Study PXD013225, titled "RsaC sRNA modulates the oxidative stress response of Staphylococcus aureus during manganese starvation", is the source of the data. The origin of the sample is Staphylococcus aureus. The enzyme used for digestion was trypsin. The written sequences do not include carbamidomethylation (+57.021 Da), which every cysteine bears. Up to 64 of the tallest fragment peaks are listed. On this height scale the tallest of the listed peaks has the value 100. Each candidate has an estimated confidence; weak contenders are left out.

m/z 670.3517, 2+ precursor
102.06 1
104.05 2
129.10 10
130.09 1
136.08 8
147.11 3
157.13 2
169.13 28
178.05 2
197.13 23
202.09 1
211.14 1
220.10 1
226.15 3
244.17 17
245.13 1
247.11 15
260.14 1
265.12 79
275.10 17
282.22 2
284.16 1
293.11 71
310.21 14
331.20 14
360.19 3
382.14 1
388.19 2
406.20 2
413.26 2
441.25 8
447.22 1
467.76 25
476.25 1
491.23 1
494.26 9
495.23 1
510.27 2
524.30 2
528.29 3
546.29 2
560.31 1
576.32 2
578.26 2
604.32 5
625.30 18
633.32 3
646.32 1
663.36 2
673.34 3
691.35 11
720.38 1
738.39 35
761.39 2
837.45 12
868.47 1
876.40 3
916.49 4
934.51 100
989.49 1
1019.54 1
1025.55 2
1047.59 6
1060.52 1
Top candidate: EYIPVIMYSPK (0.99)
Chemical formula: C64H98N12O17S
Theoretical neutral mass: 1338.6894 Da
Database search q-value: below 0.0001
Protein match: Phosphopentomutase (deoB, P63925)
Residues the ladder does not order: E1-Y2
Ions assigned: y1 = 147.11 | y2 = 244.17 | y3 = 331.20 | y4 = 494.26 | y5 = 625.30 | y6 = 738.39 | y7 = 837.45 | y8 = 934.51 | y8++ = 467.76 | y9 = 1047.59 | y9++ = 524.30 | b2 = 293.11 | b3 = 406.20 | y1-H2O = 129.10 | y1-NH3 = 130.09 | y2-H2O = 226.15 | y4-H2O = 476.25 | y6-H2O = 720.38 | y8-H2O = 916.49 | b2-H2O = 275.10 | b3-H2O = 388.19 | a1 = 102.06 | a2 = 265.12 | internal PV-CO = 169.13 | internal PV = 197.13 | internal IP = 211.14 | internal IM = 245.13 | internal IPV = 310.21 | internal MYS = 382.14 | internal PVIM = 441.25 | internal IMYS = 495.23 | internal PVIMY = 604.32 | internal PVIMYS = 691.35 | imm. M = 104.05 | imm. Y = 136.08